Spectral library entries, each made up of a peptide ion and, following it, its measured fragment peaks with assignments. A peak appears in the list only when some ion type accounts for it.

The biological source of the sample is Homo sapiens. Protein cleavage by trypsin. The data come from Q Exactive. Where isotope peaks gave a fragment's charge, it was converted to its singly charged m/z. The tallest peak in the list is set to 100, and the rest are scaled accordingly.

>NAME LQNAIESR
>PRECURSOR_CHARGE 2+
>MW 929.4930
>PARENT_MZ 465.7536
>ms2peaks
(158.092 3) [y1-NH3];
(175.118 13) [y1];
(186.087 4) [internal NA];
(225.123 5) [b2-NH3];
(242.149 15) [b2];
(243.108 2) [internal QN];
(245.123 2) [y2-NH3];
(262.149 23) [y2];
(391.193 14) [y3];
(400.207 6) [y7-H2O++];
(504.277 14) [y4];
(575.311 17) [y5];
(672.333 6) [y6-NH3];
(689.356 100) [y6];
(800.385 20) [y7-NH3];
(817.405 14) [y7]
P(correct): 99%

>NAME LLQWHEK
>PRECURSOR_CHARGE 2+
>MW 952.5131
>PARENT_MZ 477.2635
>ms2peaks
(147.113 11) [y1];
(159.091 5) [immonium W];
(199.180 100) [a2];
(227.175 6) [b2];
(249.100 6) [internal HE-H2O];
(258.144 7) [y2-H2O];
(267.108 25) [internal HE];
(276.154 8) [y2];
(324.146 10) [internal WH];
(355.173 7) [y5-H2O++];
(355.665 12) [y5-NH3++];
(413.213 52) [y3];
(435.176 9) [internal WHE-H2O];
(452.204 9) [internal QWH];
(453.189 6) [internal WHE];
(581.248 7) [internal QWHE];
(599.292 43) [y4];
(709.341 36) [y5-H2O];
(710.328 77) [y5-NH3];
(727.354 84) [y5];
(840.439 87) [y6]
P(correct): 99%

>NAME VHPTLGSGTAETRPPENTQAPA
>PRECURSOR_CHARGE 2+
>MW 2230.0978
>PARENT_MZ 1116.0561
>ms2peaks
(181.096 2) [internal PT-H2O];
(187.107 10) [y2];
(199.107 2) [internal PT];
(209.139 6) [a2];
(235.118 2) [internal HP];
(237.134 34) [b2];
(258.146 1) [y3];
(294.181 4) [internal PTL-H2O];
(312.189 2) [internal PTL];
(334.187 1) [b3];
(435.234 2) [b4];
(530.306 4) [b5-H2O];
(605.338 1) [b6];
(692.372 2) [b7];
(850.428 1) [b9];
(921.474 2) [b10];
(924.443 12) [y9];
(987.493 2) [b19++];
(989.466 7) [y20-NH3++];
(1013.996 1) [b20-H2O++];
(1071.533 8) [b21++];
(1080.528 2) [y10];
(1181.589 7) [y11];
(1307.674 4) [b13];
(1310.631 5) [y12];
(1381.663 5) [y13];
(1482.700 2) [y14];
(1539.743 13) [y15];
(1626.779 7) [y16];
(1683.781 33) [y17];
(1796.854 4) [y18];
(1897.901 5) [y19];
(1976.953 2) [y20-H2O];
(1994.988 39) [y20];
(2044.994 33) [b20];
(2114.008 6) [y21-H2O];
(2231.096 100) [precursor]
P(correct): 99%